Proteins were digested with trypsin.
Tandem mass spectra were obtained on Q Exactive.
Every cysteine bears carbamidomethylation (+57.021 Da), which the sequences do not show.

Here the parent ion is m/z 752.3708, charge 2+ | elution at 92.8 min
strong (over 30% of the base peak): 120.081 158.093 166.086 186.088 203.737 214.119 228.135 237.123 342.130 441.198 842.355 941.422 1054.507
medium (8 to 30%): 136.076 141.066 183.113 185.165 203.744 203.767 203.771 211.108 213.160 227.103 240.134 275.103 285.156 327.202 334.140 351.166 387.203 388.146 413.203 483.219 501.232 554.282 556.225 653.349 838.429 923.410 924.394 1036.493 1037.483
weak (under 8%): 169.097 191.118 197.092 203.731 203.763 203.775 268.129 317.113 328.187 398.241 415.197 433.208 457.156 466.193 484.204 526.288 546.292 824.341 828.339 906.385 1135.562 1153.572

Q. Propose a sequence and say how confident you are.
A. LNGTDPEDVIVNAF
Assignment confidence: 0.99
Alternatives: -

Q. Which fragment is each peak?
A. 120.081 (immonium F), 158.093 (int. NA-CO), 166.086 (y1), 185.165 (int. VI-CO), 186.088 (int. NA), 211.108 (b2-NH3), 213.160 (int. VI), 214.119 (int. VN), 227.103 (int. PE), 228.135 (b2), 237.123 (y2), 268.129 (b3-NH3), 285.156 (b3), 327.202 (int. IVN), 328.187 (int. DVI), 334.140 (y3-NH3), 342.130 (int. DPE), 351.166 (y3), 388.146 (int. NGTD), 398.241 (int. IVNA), 433.208 (y4-NH3), 441.198 (int. PEDV), 457.156 (int. DPED), 483.219 (b5-H2O), 484.204 (b5-NH3), 501.232 (b5), 546.292 (y5-NH3), 554.282 (int. PEDVI), 653.349 (int. PEDVIV), 824.341 (b8-H2O), 842.355 (b8), 923.410 (b9-H2O), 924.394 (b9-NH3), 941.422 (b9), 1036.493 (b10-H2O), 1037.483 (b10-NH3), 1054.507 (b10), 1135.562 (b11-H2O), 1153.572 (b11)